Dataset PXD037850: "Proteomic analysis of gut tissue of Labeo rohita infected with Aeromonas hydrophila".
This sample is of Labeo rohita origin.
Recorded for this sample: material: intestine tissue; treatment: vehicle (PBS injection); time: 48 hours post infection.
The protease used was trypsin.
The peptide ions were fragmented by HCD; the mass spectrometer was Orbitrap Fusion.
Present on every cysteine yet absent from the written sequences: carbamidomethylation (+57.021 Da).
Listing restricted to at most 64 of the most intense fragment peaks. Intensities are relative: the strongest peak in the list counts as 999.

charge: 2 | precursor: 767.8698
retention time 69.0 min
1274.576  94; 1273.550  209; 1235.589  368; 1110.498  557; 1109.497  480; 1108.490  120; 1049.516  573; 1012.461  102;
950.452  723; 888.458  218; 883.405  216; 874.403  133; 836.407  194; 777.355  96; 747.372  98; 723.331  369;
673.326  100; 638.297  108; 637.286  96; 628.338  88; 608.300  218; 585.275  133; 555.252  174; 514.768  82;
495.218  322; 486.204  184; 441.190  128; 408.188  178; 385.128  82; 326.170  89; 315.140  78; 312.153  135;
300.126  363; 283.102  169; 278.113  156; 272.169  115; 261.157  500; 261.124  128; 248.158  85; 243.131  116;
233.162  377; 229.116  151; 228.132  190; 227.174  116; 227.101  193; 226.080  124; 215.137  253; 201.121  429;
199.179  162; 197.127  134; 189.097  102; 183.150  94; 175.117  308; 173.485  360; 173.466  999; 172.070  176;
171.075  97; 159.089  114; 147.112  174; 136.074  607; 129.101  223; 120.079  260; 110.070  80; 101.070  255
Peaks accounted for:
Imm-Q: 101.070
y1-H2O: 129.101
y1: 147.112
Imm-W: 159.089
b2: 172.070
y2: 248.158
b3-NH3: 283.102
b3: 300.126
y3: 408.188
b4: 486.204
y4: 495.218
b5: 585.275
y5: 608.300
y11-H2O^2: 673.326
y6: 723.331
y7: 836.407
y8: 950.452
y9: 1049.516
b10-NH3: 1110.498
y10: 1235.589
Best candidate: GNQWVNLDLSCTK [0.99]
Elemental formula: C65H103N19O22S
Error: +0.3 ppm
Intensity explained: 38%
Backbone bonds with an ion: 11 of 12
Neutral mass: 1533.725 Da